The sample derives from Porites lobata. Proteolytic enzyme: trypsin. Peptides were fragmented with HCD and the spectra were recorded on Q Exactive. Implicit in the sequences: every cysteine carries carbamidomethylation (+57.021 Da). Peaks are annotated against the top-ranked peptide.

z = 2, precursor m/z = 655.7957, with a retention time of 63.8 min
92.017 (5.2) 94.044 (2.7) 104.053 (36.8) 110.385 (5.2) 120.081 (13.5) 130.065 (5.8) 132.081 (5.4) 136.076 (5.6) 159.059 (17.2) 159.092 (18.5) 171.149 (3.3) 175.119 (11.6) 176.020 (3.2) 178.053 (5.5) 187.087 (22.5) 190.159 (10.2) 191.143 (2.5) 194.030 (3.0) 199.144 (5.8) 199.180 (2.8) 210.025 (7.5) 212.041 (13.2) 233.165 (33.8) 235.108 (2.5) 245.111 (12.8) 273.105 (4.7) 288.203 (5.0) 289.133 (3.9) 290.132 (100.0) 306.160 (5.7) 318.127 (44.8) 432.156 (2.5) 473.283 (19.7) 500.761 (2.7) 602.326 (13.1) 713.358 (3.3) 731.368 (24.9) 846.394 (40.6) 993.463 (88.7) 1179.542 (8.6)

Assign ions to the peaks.
175.12 is y1, 288.20 is y2, 473.28 is y4, 602.33 is y5, 731.37 is y6, 846.39 is y7, 993.46 is y8, 1179.54 is y9, 318.13 is b2, 713.36 is y6-18, 290.13 is a2, 104.05 is imm. M, 120.08 is imm. F, 159.09 is imm. W

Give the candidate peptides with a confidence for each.
MWFDEEGQLR 0.99

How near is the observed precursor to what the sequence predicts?
The m/z should be 655.7953 in theory, so the error is +0.6 ppm.